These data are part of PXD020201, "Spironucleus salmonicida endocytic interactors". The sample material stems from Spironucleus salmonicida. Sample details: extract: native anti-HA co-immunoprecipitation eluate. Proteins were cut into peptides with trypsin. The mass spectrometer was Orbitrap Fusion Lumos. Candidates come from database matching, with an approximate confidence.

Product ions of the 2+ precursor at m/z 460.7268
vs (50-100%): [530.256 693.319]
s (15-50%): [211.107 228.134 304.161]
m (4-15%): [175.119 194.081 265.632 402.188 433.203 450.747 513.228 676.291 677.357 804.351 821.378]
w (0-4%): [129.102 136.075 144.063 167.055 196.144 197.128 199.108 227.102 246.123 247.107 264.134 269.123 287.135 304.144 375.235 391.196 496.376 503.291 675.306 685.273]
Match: VQYPEER
Posterior probability: 0.99
Could also be: none found
Molecular formula: C40H61N11O14
Theoretical neutral mass: 919.4399 Da
Share of listed intensity explained: 89%
Bonds covered: 6 of 6
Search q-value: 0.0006
Protein's organism: Spironucleus salmonicida
Neutral mass: 919.439 Da
Stretches of unproven order: none
Peak identities:
- imm(Y), 136.075
- y_1, 175.119
- internal PE-28, 199.108
- b_2-17, 211.107
- internal PE, 227.102
- b_2, 228.134
- y_4^2+, 265.632
- y_2-17, 287.135
- y_2, 304.161
- b_3, 391.196
- y_6-18^2+, 402.188
- y_3, 433.203
- y_4-17, 513.228
- y_4, 530.256
- y_5-18, 675.306
- y_5-17, 676.291
- y_5, 693.319
- y_6-17, 804.351
- y_6, 821.378